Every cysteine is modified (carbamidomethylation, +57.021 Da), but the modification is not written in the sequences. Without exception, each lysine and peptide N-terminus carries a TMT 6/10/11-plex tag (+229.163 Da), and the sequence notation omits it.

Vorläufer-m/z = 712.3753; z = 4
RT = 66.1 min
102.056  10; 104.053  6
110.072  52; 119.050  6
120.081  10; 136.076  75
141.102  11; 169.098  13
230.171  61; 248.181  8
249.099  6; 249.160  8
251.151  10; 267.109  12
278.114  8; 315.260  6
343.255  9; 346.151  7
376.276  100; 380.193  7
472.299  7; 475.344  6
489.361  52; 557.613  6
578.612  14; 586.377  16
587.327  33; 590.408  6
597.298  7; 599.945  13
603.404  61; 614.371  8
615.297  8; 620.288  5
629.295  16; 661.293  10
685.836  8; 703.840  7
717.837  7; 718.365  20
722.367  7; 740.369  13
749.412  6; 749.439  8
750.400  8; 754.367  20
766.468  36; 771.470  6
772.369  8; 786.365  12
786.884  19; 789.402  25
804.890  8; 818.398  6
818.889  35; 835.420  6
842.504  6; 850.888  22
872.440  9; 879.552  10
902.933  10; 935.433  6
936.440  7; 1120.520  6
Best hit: IEDMAM[Oxidation]M[Oxidation]THLHEPAVLYNLK, probability 99%
Chemical formula: C120[13C]8H206N28[15N]2O36S3
Mass error: +4.9 ppm
Explained intensity: 72%
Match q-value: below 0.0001
Precursor neutral mass: 2845.472 Da
Fragment ions:
* 102.056 = E immonium
* 104.053 = M immonium
* 110.072 = H immonium
* 136.076 = Y immonium
* 141.102 = int. PA-CO
* 169.098 = int. PA
* 230.171 = cleaved tag
* 249.099 = int. HE-H2O
* 251.151 = int. HL
* 267.109 = int. HE
* 278.114 = int. YN
* 315.260 = a1
* 343.255 = b1
* 376.276 = y1
* 380.193 = int. LHE
* 472.299 = b2
* 489.361 = y2
* 586.377 = y3-NH3
* 587.327 = b3
* 599.945 = b13^3
* 603.404 = y3
* 661.293 = b9^2
* 717.837 = b10^2
* 718.365 = b4
* 749.439 = y4-NH3
* 766.468 = y4
* 786.365 = b11^2
* 789.402 = b5
* 835.420 = y19^3
* 850.888 = b12^2
* 872.440 = b6-CH4SO
* 879.552 = y5
* 936.440 = b6
* 1120.520 = b8-CH4SO

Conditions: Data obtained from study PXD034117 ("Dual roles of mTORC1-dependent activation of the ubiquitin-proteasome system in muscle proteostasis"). The sample under study is from Mus musculus. Experimental condition: material: skeletal muscle. Proteolytic enzyme: trypsin. MS used: Q Exactive HF.